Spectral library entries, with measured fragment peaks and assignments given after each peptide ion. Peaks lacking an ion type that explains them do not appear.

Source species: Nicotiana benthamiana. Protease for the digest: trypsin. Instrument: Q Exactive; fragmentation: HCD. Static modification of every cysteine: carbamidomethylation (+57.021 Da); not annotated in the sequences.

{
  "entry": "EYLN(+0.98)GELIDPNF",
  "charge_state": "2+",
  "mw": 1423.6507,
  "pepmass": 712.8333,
  "msms": [[166.085, 303, "y1"], [263.101, 201, "y2-NH3"], [265.117, 547, "a2"], [275.101, 96, "b2-H2O"], [280.127, 366, "y2"], [286.138, 99, "internal LN(+0.98)G"], [293.111, 408, "b2"], [300.153, 78, "internal GEL"], [302.096, 467, "internal N(+0.98)GE"], [327.128, 166, "internal DPN"], [342.201, 86, "internal LID"], [360.153, 447, "y3-NH3"], [377.180, 999, "y3"], [388.184, 165, "b3-H2O"], [406.195, 106, "b3"], [415.180, 608, "internal LN(+0.98)GE"], [475.179, 204, "y4-NH3"], [492.206, 331, "y4"], [689.274, 238, "b6-H2O"], [707.284, 202, "b6"], [792.369, 95, "a7"], [802.355, 115, "b7-H2O"], [820.367, 240, "b7"]]
}
How sure: 95%